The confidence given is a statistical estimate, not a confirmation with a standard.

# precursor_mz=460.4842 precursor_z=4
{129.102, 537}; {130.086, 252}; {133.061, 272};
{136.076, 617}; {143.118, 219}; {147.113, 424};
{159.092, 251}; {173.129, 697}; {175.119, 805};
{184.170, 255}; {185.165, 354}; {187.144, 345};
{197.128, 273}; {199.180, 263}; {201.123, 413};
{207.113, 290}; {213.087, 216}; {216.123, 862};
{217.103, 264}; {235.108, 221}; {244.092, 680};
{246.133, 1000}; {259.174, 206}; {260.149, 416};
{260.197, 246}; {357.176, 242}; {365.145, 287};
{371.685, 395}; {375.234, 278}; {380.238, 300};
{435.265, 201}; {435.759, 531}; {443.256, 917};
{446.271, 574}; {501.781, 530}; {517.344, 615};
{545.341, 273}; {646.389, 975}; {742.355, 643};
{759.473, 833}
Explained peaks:
m/z 175.119: y1+ +R
m/z 517.344: y4+ +TLK
m/z 259.174: y4++
m/z 646.389: y5+ +E
m/z 759.473: y6+ +L
m/z 380.238: y6++
m/z 501.781: y8++ +DQ
m/z 365.145: b3+ +NSY
m/z 435.265: y7-H2O++
m/z 435.759: y7-NH3++
m/z 357.176: int(LDQ)
m/z 136.076: imm(Y)
Sequence: NSYEETLDQLETLKR, 90%
Modifications: none
Chemical formula: C78H127N21O30
Explained intensity: 34%
Backbone bonds with an ion: 6 of 14
Observed mass: 1837.908 Da
Stretches of unproven order: N1-Y3, E4-L7, D8-Q9, T12-K14

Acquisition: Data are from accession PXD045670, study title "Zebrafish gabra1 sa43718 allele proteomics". The sample was sourced from Danio rerio. Conditions of this sample: material: whole brain homogenate. Enzyme used for proteolysis: trypsin. Which instrument? Q Exactive.